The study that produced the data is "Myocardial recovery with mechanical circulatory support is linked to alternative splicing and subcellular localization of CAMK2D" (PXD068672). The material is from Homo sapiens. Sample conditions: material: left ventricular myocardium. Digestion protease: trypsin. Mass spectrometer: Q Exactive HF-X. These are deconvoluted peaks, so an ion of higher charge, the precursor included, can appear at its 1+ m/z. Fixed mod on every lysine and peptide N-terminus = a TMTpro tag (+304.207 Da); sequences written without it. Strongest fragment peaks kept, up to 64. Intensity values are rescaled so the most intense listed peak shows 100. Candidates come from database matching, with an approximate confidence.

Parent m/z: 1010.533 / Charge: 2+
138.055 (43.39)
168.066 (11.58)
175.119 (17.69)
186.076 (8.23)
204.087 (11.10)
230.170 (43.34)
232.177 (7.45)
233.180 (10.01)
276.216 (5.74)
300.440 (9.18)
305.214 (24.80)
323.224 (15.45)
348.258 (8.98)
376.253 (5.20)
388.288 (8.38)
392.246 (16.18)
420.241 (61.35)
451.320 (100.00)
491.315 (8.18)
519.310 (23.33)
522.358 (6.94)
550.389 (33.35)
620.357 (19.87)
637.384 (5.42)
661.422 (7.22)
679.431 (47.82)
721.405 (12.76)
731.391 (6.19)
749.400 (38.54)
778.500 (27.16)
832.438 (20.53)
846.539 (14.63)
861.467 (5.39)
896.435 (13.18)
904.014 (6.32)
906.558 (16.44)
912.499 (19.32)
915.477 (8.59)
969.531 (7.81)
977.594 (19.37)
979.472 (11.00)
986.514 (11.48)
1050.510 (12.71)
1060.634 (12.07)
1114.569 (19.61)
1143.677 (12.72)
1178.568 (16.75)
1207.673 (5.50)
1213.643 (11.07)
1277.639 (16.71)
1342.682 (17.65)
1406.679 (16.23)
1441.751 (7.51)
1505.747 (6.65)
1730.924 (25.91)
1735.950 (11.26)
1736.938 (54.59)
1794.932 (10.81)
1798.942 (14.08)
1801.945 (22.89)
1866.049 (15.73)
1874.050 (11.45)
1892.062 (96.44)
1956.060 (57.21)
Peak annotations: {"whole tag": 305.214, "a(1)": 392.246, "b(1)": 420.241, "y(1)": 451.320, "a(2)": 491.315, "b(2)": 519.310, "y(2)": 550.389, "b(3)": 620.357, "y(3)-H2O": 661.422, "y(3)": 679.431, "a(4)": 721.405, "b(4)-H2O": 731.391, "b(4)": 749.400, "y(4)": 778.500, "b(5)-CH4SO": 832.438, "b(5)": 896.435, "y(5)": 906.558, "y(6)": 977.594, "b(6)-CH4SO": 979.472, "b(7)-CH4SO": 1050.510, "y(7)-CH4SO": 1060.634, "b(8)-CH4SO": 1178.568, "y(8)-CH4SO": 1207.673, "b(9)-CH4SO": 1277.639, "b(10)-CH4SO": 1406.679, "b(11)-CH4SO": 1505.747}
Sequences that fit:
1. DVTEM[Oxidation]M[Oxidation]AQVEVK (prob. 99%)
Mods: oxidation on M5 and oxidation on M6
Elemental formula: C73[13C]14H148N16[15N]4O29S2
Share of listed intensity explained: 47%
Bond coverage: 11 of 11
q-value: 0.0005
Source protein: Laminin subunit beta-1 (LAMB1, P07942)
Residues: 1259-1270
Organism: Homo sapiens
Order not shown by the fragments: none